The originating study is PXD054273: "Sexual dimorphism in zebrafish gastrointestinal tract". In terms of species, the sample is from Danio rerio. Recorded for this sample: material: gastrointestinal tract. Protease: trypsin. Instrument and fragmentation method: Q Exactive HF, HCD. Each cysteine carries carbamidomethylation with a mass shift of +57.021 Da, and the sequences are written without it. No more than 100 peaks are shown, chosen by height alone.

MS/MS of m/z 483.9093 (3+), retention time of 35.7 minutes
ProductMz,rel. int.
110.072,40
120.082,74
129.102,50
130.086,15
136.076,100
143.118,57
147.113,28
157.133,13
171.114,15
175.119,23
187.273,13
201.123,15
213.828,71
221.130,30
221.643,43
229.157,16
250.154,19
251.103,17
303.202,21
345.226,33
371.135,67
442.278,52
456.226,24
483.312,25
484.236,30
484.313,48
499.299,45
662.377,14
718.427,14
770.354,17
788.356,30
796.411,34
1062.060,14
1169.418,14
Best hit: VSHTFTDYGPGLR - 90%
PTMs: none | Elemental formula: C65H96N18O20 | Calculated mass: 1448.7048 Da | Precursor mass error: +0.9 ppm | Explained intensity: 49% | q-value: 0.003 | From protein: F-box only protein 2 (fbxo2, B0BLX4) | Residues: 134-146 | Species: Danio rerio | Peptide ends: one end was not made by the enzyme | Stretches of unproven order: V1-D7, G11-L12
Ion assignments: 110.072 (H immonium), 120.082 (F immonium), 136.076 (Y immonium), 143.118 (GL-CO internal), 171.114 (GL internal), 175.119 (y1), 221.643 (y4++), 250.154 (y5++), 345.226 (y3), 442.278 (y4), 499.299 (y5), 770.354 (b7-H2O), 788.356 (b7)